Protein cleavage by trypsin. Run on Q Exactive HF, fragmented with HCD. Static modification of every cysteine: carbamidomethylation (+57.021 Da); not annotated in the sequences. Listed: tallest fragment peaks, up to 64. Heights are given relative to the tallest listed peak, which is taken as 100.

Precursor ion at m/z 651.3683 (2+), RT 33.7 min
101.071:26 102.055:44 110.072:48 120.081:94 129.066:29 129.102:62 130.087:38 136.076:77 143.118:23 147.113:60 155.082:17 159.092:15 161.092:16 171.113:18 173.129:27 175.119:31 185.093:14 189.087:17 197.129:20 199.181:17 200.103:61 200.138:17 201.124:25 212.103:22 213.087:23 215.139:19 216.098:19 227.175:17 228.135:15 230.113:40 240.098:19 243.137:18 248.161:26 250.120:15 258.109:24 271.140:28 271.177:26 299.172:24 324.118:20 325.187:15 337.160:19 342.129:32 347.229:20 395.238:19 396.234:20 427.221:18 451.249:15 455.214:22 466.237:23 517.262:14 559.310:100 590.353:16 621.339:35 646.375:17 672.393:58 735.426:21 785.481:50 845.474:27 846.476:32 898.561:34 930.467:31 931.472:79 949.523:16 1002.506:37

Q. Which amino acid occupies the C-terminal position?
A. K, that is, lysine.

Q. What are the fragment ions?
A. 147.113 -> y1, 347.229 -> y3, 559.310 -> y5, 672.393 -> y6, 785.481 -> y7, 898.561 -> y8, 517.262 -> b5, 129.102 -> y1-H2O, 130.087 -> y1-NH3, 258.109 -> b3-H2O, 101.071 -> immonium Q

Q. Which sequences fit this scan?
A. {"SSTQLILPDSIK": 0.99}

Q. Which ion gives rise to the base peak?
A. m/z 559.310: y5, the last 5 residues (PDSIK), charge 1+.

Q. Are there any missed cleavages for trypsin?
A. None.

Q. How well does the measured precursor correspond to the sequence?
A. We calculate m/z 651.3692, so the error is -1.4 ppm.

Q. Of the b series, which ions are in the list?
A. b5.